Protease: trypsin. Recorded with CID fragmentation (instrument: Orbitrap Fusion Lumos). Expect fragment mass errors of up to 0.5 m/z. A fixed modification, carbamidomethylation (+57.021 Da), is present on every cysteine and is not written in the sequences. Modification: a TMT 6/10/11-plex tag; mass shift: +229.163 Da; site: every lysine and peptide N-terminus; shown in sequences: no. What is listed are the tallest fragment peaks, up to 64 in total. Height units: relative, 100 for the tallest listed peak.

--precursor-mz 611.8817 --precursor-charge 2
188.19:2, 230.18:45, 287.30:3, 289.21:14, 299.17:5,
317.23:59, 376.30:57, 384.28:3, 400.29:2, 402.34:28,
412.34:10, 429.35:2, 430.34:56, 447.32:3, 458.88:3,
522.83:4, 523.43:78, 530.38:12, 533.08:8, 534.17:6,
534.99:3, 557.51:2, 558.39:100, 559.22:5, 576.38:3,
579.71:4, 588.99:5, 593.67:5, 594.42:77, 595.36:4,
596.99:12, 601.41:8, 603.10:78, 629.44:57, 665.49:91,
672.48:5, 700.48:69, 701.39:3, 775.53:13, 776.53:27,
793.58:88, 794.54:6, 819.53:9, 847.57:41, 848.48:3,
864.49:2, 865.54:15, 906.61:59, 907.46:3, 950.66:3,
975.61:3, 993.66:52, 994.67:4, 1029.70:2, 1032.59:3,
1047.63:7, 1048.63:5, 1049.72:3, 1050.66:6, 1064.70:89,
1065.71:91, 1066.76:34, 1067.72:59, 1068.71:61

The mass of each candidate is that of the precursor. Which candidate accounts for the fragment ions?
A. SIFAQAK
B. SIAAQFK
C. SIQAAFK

SIQAAFK, listed as C. Tally of matched b and y ions: 8 for A, 8 for B and 12 for C.

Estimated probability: 0.99
Assignments: [(558.39, "b3+"), (665.49, "y4+"), (793.58, "y5+"), (603.10, "p-H2O++"), (523.43, "y2+"), (594.42, "y3+"), (700.48, "b5+"), (906.61, "y6+"), (317.23, "b1+"), (376.30, "y1+"), (629.44, "b4+"), (430.34, "b2+"), (847.57, "b6+"), (402.34, "a2+"), (776.53, "y5-NH3+"), (289.21, "a1+"), (775.53, "y5-H2O+"), (530.38, "a3+"), (412.34, "b2-H2O+"), (819.53, "a6+"), (601.41, "a4+"), (794.54, "y5+ iso1"), (559.22, "b3+ iso1"), (672.48, "a5+"), (595.36, "y3+ iso1"), (907.46, "y6+ iso1"), (848.48, "b6+ iso1"), (701.39, "b5+ iso1"), (576.38, "y3-H2O+")]